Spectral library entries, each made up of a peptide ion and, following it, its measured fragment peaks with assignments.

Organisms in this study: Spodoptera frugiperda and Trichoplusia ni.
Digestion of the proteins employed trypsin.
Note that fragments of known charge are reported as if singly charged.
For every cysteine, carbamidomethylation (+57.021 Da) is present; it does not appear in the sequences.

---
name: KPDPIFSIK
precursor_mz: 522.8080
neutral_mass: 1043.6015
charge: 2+
mz: [110.072, 120.081, 129.066, 129.102, 130.086, 136.076, 147.113, 157.061, 165.139, 173.128, 175.119, 183.149, 185.092, 199.181, 201.124, 208.144, 209.128, 211.144, 213.087, 225.171, 226.120, 226.155, 235.107, 260.197, 280.164, 297.156, 306.145, 308.158, 310.140, 323.171, 324.152, 326.170, 330.182, 341.182, 347.229, 358.213, 393.251, 395.232, 423.223, 427.235, 445.245, 473.239, 494.297, 530.336, 540.318, 542.291, 551.321, 558.332, 570.293, 607.382, 639.313, 657.324, 661.306, 686.424, 698.389, 704.434, 752.397, 767.404, 785.419, 819.462, 898.504, 916.514, 1027.589, 1044.613]
RelativeIntensity: [14, 21, 4, 76, 43, 8, 58, 14, 5, 6, 11, 19, 15, 7, 4, 7, 11, 20, 26, 11, 4, 17, 4, 12, 4, 4, 6, 4, 11, 17, 6, 10, 4, 21, 22, 17, 6, 7, 16, 17, 18, 4, 29, 4, 10, 5, 10, 4, 10, 5, 6, 11, 6, 5, 8, 100, 5, 15, 21, 15, 7, 53, 9, 18]
ion: [null, "imm(F)", null, "y1-H2O+", "y1-NH3+", null, "y1+", null, null, "int. SI-CO", null, "int. PI-CO", "int. PD-CO", null, "int. SI", "b2-H2O+", "b2-NH3+", "int. PI", "int. PD", null, null, "b2+", "int. FS", "y2+", null, null, null, null, "int. PDP", "b3-H2O+", "b3-NH3+", "int. DPI", null, "b3+", "y3+", "int. PIF", null, null, "int. PDPI", null, "int. PIFS", "int. DPIF", "y4+", null, null, null, "b5+", "int. PIFSI", "int. PDPIF", "y5+", null, "int. PDPIFS", null, "y6-H2O+", "b6+", "y6+", null, "b7-H2O+", "b7+", "y7+", "b8+", "y8+", null, "p+"]
Estimated confidence: secure, 99%